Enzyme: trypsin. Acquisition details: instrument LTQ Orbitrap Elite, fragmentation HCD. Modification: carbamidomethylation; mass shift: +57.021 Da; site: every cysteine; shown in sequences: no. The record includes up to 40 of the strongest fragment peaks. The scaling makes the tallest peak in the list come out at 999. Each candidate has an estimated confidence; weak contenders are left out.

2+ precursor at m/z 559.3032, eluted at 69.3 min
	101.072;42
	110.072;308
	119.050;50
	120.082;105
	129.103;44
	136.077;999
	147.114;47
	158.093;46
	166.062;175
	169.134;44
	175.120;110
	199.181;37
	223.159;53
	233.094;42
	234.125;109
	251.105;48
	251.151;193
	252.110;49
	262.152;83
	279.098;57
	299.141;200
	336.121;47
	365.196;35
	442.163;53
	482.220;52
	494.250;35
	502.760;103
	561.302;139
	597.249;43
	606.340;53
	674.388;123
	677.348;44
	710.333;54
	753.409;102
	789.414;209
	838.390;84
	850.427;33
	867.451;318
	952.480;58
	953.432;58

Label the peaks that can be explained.
867.451 -> y7; 110.072 -> immonium H; 251.151 -> b2; 175.120 -> y1; 120.082 -> immonium F; 502.760 -> y8 2+; 753.409 -> y6; 606.340 -> y5; 223.159 -> a2; 158.093 -> y1-NH3; 494.250 -> b4-H2O; 365.196 -> b3; 850.427 -> y7-NH3

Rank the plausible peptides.
IHNFINFGR
P(correct): 99%
Further peaks fit a co-eluting peptide: YYDLGIESR/2 at m/z 558.27, with 262.152 -> y2; 442.163 -> b3; 561.302 -> y5; 674.388 -> y6; 789.414 -> y7; 952.480 -> y8